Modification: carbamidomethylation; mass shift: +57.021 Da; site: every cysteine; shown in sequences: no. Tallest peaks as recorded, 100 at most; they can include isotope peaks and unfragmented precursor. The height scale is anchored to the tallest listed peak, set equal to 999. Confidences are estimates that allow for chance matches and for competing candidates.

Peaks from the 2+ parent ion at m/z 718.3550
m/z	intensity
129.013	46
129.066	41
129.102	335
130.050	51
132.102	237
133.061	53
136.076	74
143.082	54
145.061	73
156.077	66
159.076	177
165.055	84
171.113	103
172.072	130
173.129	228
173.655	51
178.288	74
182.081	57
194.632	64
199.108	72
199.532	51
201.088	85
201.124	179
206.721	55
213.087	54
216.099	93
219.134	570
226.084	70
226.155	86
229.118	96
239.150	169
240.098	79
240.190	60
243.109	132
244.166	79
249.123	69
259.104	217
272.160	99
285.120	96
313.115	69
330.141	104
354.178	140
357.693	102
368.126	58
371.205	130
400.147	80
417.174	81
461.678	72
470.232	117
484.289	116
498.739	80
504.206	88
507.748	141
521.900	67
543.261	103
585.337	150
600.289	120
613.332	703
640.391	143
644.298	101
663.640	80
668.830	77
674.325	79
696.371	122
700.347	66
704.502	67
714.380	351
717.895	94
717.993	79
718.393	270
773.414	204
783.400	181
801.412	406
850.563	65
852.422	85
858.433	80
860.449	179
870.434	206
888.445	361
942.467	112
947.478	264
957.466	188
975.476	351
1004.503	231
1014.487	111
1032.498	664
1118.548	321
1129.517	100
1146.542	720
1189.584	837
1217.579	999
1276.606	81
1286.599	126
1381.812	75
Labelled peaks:
132.102 y1
145.061 int SG
159.076 int AS
172.072 int GN
201.124 y2-H2O
219.134 y2
229.118 int DL
239.150 b2-NH3
243.109 int GNA
259.104 int SGN
272.160 y3-H2O
330.141 int SGNA
354.178 b3-NH3
371.205 b3
484.289 b4
507.748 b10-H2O++
585.337 a5
600.289 b12-H2O++
613.332 b5
644.298 b13-NH3++
696.371 b6-H2O
714.380 b6
773.414 a7
783.400 b7-H2O
801.412 b7
860.449 a8
870.434 b8-H2O
888.445 b8
947.478 a9
957.466 b9-H2O
975.476 b9
1004.503 a10
1014.487 b10-H2O
1032.498 b10
1118.548 a11
1129.517 b11-NH3
1146.542 b11
1189.584 a12
1217.579 b12
1286.599 b13-H2O
Shortlist:
- VRDLETSSSGNASL (almost certain)
Modifications: none
Chemical formula: C57H98N18O25
Calculated monoisotopic mass: 1434.6951 Da
Cleavages seen: 11 of 13
Protein's organism: Caenorhabditis elegans
Precursor neutral mass: 1434.695 Da
Cleavage: one end was not made by the enzyme

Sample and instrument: The specimen is from Caenorhabditis elegans. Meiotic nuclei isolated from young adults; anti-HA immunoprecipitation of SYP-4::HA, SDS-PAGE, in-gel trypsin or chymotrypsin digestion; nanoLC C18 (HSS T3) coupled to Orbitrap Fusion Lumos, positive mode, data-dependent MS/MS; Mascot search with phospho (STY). The sample: strain: syp-4::ha(ie29); gfp::cosa-1(meIs8); genotype: HA-tagged SYP-4, GFP-tagged COSA-1; material: meiotic nuclei from germline; time: young adult (48 hours after L1); medium: peptone-enriched nematode growth medium with E. coli OP50; treatment: bait: anti-HA antibody (SYP-4::HA); extract: anti-HA immunoprecipitation, in-gel digestion. Enzymatic digestion was performed using chymotrypsin.